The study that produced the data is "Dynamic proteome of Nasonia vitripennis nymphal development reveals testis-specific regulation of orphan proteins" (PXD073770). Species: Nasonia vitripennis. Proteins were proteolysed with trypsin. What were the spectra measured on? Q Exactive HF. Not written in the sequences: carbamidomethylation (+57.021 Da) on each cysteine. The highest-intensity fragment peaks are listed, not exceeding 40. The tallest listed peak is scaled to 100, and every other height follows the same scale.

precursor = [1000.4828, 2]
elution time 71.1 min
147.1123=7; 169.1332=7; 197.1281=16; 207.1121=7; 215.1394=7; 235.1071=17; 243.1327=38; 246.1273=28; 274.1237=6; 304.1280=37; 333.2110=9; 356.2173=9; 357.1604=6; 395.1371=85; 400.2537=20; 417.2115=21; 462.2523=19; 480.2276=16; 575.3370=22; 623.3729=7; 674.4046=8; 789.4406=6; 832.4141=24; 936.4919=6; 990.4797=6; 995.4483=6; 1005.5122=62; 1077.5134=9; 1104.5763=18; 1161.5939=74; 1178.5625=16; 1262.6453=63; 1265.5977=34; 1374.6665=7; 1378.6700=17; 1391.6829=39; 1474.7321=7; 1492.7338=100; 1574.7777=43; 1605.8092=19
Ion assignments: 147.1123 -> y1 +K, 333.2110 -> y3 +SV, 462.2523 -> y4 +E, 575.3370 -> y5 +I, 674.4046 -> y6 +V, 789.4406 -> y7 +D, 1005.5122 -> y9 +SE, 1104.5763 -> y10 +V, 1161.5939 -> y11 +G, 1262.6453 -> y12 +T, 1391.6829 -> y13 +E, 1492.7338 -> y14 +T, 1605.8092 -> y15 +I, 235.1071 -> b2 +YA, 395.1371 -> b3 +C, 995.4483 -> b9, 1374.6665 -> y13-NH3, 1474.7321 -> y14-H2O, 207.1121 -> a2, 197.1281 -> internal IT-H2O, 215.1394 -> internal IT, 243.1327 -> internal IE, 246.1273 -> internal CI-CO, 274.1237 -> internal CI
Shortlist:
1. YACITETGVSEDVIESVK - confident
Formula: C85H138N20O33S
Calculated mass: 1998.9456 Da
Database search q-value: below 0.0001
Source protein: Putative odorant binding protein 18 (OBP18, G8B1M3)
Position in protein: 32-49
Protein's organism: Nasonia vitripennis
Neutral mass: 1998.951 Da
Residues the ladder does not order: Y1-A2, S10-E11, S16-V17